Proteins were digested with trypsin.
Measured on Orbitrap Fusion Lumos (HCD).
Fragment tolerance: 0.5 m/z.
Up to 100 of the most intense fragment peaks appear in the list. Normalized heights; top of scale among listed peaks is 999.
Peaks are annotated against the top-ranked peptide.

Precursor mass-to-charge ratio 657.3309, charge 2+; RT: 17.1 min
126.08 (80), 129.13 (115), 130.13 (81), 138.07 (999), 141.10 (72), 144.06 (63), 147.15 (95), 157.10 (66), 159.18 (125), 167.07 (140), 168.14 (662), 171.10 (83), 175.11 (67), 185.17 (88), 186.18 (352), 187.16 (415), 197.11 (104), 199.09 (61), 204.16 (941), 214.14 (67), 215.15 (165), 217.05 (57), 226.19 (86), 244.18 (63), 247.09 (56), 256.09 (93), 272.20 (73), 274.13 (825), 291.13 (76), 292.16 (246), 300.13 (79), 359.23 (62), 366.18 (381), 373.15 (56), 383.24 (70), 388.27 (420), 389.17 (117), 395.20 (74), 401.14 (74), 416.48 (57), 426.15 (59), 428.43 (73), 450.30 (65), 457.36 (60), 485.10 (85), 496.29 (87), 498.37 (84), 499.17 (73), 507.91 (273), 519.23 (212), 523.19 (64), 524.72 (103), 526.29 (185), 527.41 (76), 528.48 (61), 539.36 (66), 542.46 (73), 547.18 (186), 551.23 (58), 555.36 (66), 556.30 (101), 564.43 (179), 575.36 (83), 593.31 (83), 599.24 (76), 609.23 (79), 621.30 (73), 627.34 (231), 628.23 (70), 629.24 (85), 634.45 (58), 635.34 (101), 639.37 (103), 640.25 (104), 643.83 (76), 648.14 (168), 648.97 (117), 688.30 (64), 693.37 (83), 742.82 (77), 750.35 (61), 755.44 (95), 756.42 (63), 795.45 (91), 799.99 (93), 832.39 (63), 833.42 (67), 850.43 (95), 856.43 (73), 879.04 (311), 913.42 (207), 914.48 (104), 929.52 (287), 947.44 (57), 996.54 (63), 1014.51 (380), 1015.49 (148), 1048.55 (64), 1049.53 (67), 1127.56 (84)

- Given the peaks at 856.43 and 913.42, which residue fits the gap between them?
  It works out to 56.99, which fits glycine (G) (residue mass 57.02).

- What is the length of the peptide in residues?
  13 residues in total.

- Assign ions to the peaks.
  147.15 is y(1) +K; 204.16 is y(2) +G; 291.13 is y(3) +S; 388.27 is y(4) +P; 519.23 is y(5) +M; 755.44 is y(7) +VH; 856.43 is y(8) +T; 913.42 is y(9) +G; 457.36 is y(9)²⁺; 1014.51 is y(10) +T; 507.91 is y(10)²⁺; 1127.56 is y(11) +I; 564.43 is y(11)²⁺; 187.16 is b(2) +GE; 300.13 is b(3) +I; 401.14 is b(4) +T; 795.45 is b(8); 129.13 is y(1)-H2O; 186.18 is y(2)-H2O; 274.13 is y(3)-NH3; 996.54 is y(10)-H2O; 383.24 is b(4)-H2O; 640.25 is b(7)-H2O; 159.18 is a(2); 272.20 is a(3); 373.15 is a(4); 389.17 is y(4) isotope; 914.48 is y(9) isotope; 1015.49 is y(10) isotope

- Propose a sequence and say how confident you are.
  GEITGTVHMPSGK
Conf.: almost certain
Next best: none

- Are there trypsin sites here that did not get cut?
  Missed sites: 0.

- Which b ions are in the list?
  b2, b3, b4 and b8.

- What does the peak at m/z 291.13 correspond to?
  m/z 291.13 is identified as y(3), representing the last 3 residues (SGK), charge 1+.

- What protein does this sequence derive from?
  Filamin-B (Flnb, Q80X90), residues 1758 to 1770.